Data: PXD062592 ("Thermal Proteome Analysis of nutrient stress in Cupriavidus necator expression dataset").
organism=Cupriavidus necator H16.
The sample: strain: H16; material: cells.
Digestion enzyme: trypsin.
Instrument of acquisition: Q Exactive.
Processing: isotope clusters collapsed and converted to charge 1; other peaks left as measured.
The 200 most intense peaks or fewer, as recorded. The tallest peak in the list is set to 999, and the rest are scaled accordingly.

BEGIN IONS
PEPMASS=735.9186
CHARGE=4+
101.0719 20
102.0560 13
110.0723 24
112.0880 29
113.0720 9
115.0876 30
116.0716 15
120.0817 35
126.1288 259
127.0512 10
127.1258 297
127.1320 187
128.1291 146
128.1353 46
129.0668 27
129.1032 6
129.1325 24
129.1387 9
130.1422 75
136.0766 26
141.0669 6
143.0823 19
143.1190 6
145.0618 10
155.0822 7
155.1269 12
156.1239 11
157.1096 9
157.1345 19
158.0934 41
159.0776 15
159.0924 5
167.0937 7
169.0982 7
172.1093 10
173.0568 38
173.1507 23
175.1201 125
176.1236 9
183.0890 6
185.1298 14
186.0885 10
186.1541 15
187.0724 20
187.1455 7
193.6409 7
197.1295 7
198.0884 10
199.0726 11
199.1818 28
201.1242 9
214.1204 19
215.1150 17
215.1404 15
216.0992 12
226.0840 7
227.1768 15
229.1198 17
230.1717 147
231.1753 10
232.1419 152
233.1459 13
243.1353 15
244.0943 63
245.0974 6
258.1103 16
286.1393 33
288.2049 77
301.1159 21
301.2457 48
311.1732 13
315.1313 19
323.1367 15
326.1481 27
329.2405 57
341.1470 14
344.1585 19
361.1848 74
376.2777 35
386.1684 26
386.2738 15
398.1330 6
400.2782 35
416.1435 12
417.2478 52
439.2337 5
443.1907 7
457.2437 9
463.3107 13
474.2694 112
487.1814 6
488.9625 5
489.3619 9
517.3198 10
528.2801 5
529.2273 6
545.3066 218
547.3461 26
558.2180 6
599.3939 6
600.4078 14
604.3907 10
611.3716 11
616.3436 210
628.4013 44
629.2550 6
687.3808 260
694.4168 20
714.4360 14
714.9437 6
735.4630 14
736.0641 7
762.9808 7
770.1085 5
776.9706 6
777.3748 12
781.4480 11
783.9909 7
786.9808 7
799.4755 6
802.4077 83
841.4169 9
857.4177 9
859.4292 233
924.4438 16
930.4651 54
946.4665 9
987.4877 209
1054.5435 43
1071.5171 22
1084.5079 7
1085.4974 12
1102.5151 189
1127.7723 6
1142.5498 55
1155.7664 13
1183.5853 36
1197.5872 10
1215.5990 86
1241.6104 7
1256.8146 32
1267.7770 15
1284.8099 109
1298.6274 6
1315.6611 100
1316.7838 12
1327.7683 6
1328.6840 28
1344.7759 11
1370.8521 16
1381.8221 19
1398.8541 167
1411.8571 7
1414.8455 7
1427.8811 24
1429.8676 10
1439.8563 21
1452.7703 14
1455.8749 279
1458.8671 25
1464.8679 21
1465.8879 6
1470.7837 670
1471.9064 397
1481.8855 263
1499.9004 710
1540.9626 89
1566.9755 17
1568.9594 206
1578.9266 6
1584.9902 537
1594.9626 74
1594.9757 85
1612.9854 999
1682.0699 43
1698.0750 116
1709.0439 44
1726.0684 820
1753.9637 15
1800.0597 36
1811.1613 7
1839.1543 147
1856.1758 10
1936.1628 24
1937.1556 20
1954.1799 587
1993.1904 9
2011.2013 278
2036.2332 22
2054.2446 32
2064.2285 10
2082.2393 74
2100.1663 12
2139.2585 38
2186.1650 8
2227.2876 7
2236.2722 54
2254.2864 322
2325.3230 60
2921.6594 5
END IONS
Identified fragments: 175.12 = y1; 232.14 = y2; 361.18 = y3; 474.27 = y4; 545.31 = y5; 616.34 = y6; 687.38 = y7; 802.41 = y8; 859.43 = y9; 930.47 = y10; 987.49 = y11; 1102.52 = y12; 1215.60 = y13; 1328.68 = y14; 386.27 = b1; 193.64 = b1²⁺; 628.40 = b3; 1155.77 = b6; 1284.81 = b7; 1398.85 = b8; 1499.90 = b9; 1612.99 = b10; 1726.07 = b11; 1839.15 = b12; 1954.18 = b13; 2011.20 = b14; 2082.24 = b15; 2139.26 = b16; 2254.29 = b17; 2325.32 = b18; 157.11 = y1-H2O; 158.09 = y1-NH3; 215.12 = y2-NH3; 344.16 = y3-NH3; 457.24 = y4-NH3; 528.28 = y5-NH3; 841.42 = y9-H2O; 1084.51 = y12-H2O; 1085.50 = y12-NH3; 1197.59 = y13-H2O; 611.37 = b3-NH3; 1267.78 = b7-NH3; 1381.82 = b8-NH3; 1481.89 = b9-H2O; 1594.96 = b10-H2O; 1709.04 = b11-NH3; 1936.16 = b13-H2O; 1993.19 = b14-H2O; 2064.23 = b15-H2O; 2236.27 = b17-H2O; 600.41 = a3; 1127.77 = a6; 1256.81 = a7; 1370.85 = a8; 1471.91 = a9; 1584.99 = a10; 1698.08 = a11; 1811.16 = a12; 2054.24 = a15; 101.07 = internal GA-CO; 115.09 = internal AA-CO; 129.07 = internal GA; 143.08 = internal AA; 145.06 = internal DG-CO; 157.13 = internal AI-CO; 159.08 = internal DA-CO; 173.06 = internal DG; 185.13 = internal AI; 186.09 = internal GAG; 187.07 = internal DA; 187.15 = internal TI-CO; 197.13 = internal TI-H2O; 198.09 = internal NT-H2O; 199.18 = internal II-CO; 201.12 = internal ID-CO; 214.12 = internal AAA; 215.14 = internal TI; 216.10 = internal NT; 226.08 = internal EN-H2O; 227.18 = internal II; 229.12 = internal ID; 243.14 = internal IE; 244.09 = internal EN; 258.11 = internal DAA; 286.14 = internal IDG; 301.12 = internal DGAG; 315.13 = internal AGDA; 102.06 = E immonium; 112.09 = R-NH3 immonium; 230.17 = whole tag; 126.13 = reporter; 127.13 = reporter; 127.13 = reporter; 128.13 = reporter; 128.14 = reporter; 129.13 = reporter; 129.14 = reporter; 130.14 = reporter; 176.12 = y1 iso1; 231.18 = whole tag iso1; 233.15 = y2 iso1; 245.10 = internal EN iso1; 1937.16 = b13-H2O iso1
Best candidate: [TMT6plex]-RIEIGK[TMT6plex]ENTIIIDGAGDAAAIEGR [99%]
Chemical formula: C121[13C]8H220N34[15N]2O41
Calculated mass: 2939.6446 Da
Explained intensity: 78%
Species: Cupriavidus necator
Measured neutral mass: 2939.645 Da